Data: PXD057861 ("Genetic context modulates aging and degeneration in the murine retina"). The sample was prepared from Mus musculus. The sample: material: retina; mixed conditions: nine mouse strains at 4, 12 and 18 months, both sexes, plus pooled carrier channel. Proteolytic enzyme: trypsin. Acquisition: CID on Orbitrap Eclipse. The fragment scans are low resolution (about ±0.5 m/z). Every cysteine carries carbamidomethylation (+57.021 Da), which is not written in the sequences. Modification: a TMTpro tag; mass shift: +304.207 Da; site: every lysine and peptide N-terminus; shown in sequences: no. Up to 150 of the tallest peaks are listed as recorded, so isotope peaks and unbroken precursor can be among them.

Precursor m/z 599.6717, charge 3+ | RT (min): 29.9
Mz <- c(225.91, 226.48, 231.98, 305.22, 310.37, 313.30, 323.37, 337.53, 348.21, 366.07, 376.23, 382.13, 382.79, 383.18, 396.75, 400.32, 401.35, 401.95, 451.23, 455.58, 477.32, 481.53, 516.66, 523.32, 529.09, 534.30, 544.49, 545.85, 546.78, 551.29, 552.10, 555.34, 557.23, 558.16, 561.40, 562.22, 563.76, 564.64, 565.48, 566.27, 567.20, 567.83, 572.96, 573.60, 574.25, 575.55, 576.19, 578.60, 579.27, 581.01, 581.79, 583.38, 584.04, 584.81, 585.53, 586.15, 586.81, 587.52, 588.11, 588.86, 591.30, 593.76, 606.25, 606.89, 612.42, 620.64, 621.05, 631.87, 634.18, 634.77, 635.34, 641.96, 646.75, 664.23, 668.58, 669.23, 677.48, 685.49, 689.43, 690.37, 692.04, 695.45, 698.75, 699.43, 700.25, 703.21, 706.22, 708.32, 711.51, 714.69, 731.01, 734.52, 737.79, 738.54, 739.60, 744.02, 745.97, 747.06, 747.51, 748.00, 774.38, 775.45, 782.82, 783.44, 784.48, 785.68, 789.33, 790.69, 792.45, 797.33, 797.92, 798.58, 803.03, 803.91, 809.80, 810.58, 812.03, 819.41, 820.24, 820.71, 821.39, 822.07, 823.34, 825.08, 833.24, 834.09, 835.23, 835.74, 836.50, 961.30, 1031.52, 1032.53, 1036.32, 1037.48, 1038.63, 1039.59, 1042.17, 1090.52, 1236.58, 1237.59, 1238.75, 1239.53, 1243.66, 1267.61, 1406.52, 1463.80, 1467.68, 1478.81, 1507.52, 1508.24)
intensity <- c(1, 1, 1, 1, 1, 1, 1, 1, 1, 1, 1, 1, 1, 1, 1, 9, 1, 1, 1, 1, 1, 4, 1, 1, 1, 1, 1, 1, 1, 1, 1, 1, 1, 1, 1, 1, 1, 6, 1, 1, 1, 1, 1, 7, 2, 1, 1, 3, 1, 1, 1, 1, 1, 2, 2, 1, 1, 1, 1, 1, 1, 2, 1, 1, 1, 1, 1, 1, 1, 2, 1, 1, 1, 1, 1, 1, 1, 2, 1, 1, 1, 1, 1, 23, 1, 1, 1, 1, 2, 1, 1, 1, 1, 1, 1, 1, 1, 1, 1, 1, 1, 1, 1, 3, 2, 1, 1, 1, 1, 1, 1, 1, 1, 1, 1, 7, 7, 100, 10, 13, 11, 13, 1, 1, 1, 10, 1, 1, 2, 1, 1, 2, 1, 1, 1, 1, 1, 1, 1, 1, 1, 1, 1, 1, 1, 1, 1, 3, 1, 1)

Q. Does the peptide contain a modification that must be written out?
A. None to report.

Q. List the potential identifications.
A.
1. ATETEKEPQR (prob. 99%)

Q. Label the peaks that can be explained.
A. 699.43 is b7(2+); 400.32 is y3; 812.03 is b9(2+); 481.53 is y5(2+); 836.50 is b5; 401.35 is y3 13C

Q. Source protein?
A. Kinesin-like protein KIF1A (Kif1a, P33173), residues 1557 to 1566.